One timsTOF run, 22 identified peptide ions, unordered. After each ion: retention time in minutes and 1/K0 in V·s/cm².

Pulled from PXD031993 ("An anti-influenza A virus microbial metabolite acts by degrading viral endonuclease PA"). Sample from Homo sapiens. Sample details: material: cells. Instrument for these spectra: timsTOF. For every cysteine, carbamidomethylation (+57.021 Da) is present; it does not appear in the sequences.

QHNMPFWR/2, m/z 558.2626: 32.8 min, 1/K0 0.872
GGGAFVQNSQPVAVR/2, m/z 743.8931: 28.4 min, 1/K0 1.004
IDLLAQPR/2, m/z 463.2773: 37.4 min, 1/K0 0.841
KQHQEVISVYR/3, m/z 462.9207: 12.7 min, 1/K0 0.799
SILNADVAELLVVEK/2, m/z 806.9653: 80.7 min, 1/K0 1.124
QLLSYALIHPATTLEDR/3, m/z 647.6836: 61.3 min, 1/K0 0.925
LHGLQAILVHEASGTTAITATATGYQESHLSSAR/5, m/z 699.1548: 56.1 min, 1/K0 0.984
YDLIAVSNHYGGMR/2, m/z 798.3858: 43.3 min, 1/K0 1.102
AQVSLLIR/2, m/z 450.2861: 41.7 min, 1/K0 0.822
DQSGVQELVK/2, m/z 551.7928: 27.0 min, 1/K0 0.884
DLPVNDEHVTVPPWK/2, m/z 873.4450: 52.5 min, 1/K0 1.102
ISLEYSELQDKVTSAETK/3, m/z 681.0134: 46.1 min, 1/K0 0.883
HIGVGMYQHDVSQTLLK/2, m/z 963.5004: 39.6 min, 1/K0 1.254
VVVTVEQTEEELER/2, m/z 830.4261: 45.6 min, 1/K0 1.079
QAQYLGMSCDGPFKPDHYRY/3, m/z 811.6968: 43.9 min, 1/K0 0.968
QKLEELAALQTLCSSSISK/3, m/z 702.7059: 58.1 min, 1/K0 0.905
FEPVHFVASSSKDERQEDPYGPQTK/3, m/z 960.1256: 31.1 min, 1/K0 1.059
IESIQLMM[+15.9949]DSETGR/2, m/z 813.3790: 42.3 min, 1/K0 1.051
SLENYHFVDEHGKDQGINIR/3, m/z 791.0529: 33.1 min, 1/K0 0.960
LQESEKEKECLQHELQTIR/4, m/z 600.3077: 33.3 min, 1/K0 0.892
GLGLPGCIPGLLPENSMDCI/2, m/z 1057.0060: 88.9 min, 1/K0 1.199
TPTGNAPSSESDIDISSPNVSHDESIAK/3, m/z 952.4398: 34.4 min, 1/K0 1.106